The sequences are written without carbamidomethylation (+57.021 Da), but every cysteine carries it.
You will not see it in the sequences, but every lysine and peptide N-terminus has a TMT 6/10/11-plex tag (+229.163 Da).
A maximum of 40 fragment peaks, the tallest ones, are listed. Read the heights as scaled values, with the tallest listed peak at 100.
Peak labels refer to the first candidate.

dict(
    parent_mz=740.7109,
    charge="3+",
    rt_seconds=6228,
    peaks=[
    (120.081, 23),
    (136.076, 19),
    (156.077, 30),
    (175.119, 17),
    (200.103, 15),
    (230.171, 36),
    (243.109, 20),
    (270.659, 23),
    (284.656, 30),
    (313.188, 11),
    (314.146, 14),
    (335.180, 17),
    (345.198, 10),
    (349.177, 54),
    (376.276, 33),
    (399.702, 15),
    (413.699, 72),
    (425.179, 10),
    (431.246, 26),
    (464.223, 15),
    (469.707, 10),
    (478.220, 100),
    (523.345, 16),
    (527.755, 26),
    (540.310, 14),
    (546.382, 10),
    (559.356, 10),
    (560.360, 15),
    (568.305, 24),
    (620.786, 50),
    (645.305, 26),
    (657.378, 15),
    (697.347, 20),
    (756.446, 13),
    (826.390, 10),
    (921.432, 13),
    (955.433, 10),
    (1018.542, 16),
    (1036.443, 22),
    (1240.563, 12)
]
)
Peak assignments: 156.077 y1+, 200.103 internal-AQ, 230.171 cleaved tag, 243.109 y2+, 284.656 b3++, 313.188 internal-LAQ, 314.146 y3+, 349.177 b4++, 413.699 b5++, 425.179 y4-NH3+, 431.246 b2+, 469.707 b6-NH3++, 478.220 b6++, 527.755 b7++, 540.310 a3+, 568.305 b3+, 620.786 b9++, 697.347 b4+, 826.390 b5+, 955.433 b6+, 1240.563 b9+
Match: SNHEEEVADLLAQIQASH (prob. 0.99)
PTMs: only the fixed ones; Formula: C91[13C]4H151N26[15N]O34; Monoisotopic mass: 2219.1021 Da; Error: +3.9 ppm; Bond coverage: 10 of 17; Protein: Neurofilament medium polypeptide (Nefm, P08553); Protein positions: 234-251; Neutral mass: 2219.111 Da; Cleavage: one end was not made by the enzyme; Order not shown by the fragments: S1-N2, A8-D9, L10-Q15

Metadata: The sample analysed here came from Mus musculus. Sample conditions: material: spinal cord, Triton X-100 insoluble fraction; extract: 0.5% Triton X-100 insoluble fraction. Protein cleavage by trypsin. What were the spectra measured on? Orbitrap Fusion Lumos.